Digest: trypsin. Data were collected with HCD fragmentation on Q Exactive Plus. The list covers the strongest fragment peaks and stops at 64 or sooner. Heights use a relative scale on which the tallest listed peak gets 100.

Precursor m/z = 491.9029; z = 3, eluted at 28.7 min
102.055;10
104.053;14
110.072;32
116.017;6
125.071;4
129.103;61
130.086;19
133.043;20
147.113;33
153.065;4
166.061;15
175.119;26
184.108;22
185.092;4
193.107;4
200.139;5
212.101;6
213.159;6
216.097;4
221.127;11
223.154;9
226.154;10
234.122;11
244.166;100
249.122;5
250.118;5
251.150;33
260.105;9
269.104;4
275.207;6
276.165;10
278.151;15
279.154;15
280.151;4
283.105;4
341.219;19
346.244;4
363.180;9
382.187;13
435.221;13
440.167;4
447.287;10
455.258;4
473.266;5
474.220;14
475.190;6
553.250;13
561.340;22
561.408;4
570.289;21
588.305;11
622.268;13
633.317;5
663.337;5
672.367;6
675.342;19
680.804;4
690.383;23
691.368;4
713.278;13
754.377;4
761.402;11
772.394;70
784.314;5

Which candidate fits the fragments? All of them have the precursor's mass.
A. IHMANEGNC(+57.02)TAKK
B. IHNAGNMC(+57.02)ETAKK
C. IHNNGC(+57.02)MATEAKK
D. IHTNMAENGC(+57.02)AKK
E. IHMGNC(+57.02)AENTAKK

Best fit: E

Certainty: secure, 99%
Labelled peaks:
y1	147.113
y2	275.207
y3	346.244
y4	447.287
y5	561.340
y6	690.383
y7	761.402
y12^2	680.804
b2	251.150
b3	382.187
b5	553.250
b6	713.278
b7	784.314
y1-18	129.103
y1-17	130.086
y6-18	672.367
a2	223.154
internal HMGN	440.167
E immonium	102.055
M immonium	104.053
H immonium	110.072
C(cam) immonium	133.043